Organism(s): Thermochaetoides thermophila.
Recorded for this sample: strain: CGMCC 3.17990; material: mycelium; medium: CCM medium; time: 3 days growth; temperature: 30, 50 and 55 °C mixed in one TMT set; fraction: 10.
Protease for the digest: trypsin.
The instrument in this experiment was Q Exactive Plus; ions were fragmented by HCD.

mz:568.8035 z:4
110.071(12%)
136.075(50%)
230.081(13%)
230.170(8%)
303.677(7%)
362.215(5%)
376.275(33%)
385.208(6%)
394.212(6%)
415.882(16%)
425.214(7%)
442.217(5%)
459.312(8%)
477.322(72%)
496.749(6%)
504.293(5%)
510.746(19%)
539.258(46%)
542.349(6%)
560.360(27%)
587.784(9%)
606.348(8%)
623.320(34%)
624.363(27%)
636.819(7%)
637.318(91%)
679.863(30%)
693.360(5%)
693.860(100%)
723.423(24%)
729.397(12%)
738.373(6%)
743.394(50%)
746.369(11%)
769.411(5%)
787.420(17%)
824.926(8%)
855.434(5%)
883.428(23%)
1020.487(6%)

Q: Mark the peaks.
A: 376.28 [y1 +K(tmt)], 477.32 [y2 +T], 624.36 [y3 +M(ox)], 787.42 [y4 +Y], 394.21 [y4^2], 746.37 [b6], 883.43 [b7 +H], 442.22 [b7^2], 1020.49 [b8 +H], 510.75 [b8^2], 539.26 [b9^2 +G], 587.78 [b10^2 +P], 637.32 [b11^2 +V], 425.21 [b11^3], 693.86 [b12^2 +L], 743.39 [b13^2 +V], 824.93 [b14^2 +Y], 459.31 [y2-H2O], 560.36 [y3-CH4SO], 606.35 [y3-H2O], 303.68 [y3-H2O^2], 723.42 [y4-CH4SO], 769.41 [y4-H2O], 362.22 [y4-CH4SO^2], 385.21 [y4-H2O^2], 855.43 [a7], 110.07 [imm. H], 136.08 [imm. Y], 230.17 [tag ion]

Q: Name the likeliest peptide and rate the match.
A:
* (tmt)-EAMGGAHHGPVLVYM(ox)TK(tmt), 0.99

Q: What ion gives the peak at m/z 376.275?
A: m/z 376.275 is identified as y1, representing the last residue (K), charge 1+.